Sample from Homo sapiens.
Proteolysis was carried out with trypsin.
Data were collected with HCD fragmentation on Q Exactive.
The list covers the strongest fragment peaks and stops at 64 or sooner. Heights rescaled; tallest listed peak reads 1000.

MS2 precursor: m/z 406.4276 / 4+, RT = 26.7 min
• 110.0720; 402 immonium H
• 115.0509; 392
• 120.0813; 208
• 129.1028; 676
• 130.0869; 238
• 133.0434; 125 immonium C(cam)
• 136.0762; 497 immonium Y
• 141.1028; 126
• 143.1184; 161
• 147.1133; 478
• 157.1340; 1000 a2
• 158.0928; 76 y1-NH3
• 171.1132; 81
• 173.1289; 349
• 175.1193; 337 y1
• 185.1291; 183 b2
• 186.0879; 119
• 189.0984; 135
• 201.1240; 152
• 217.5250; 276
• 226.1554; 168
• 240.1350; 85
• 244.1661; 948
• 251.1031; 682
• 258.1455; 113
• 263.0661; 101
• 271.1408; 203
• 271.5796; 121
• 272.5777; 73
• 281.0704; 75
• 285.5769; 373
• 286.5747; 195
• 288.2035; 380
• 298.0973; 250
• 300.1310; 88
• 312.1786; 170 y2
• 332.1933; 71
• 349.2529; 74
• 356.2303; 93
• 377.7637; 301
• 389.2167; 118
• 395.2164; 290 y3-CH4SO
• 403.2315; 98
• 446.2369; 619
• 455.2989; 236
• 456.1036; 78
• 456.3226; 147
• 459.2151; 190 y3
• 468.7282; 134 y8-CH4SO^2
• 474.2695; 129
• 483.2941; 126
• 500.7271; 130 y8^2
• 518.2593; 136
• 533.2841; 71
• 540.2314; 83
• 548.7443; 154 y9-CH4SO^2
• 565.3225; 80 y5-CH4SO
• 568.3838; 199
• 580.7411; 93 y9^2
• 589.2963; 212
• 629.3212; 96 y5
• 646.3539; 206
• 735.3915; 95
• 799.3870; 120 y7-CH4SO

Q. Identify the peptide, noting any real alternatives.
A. ALDYC[Carbamidomethyl]HSM[Oxidation]GIM[Oxidation]HR (secure)
Likely interfering peptide: NKIVIPK, 2+, precursor 406.27. Ions: 147.1133 = y1 | 244.1661 = y2 | 356.2303 = b3 | 455.2989 = b4 | 456.3226 = y4 | 568.3838 = b5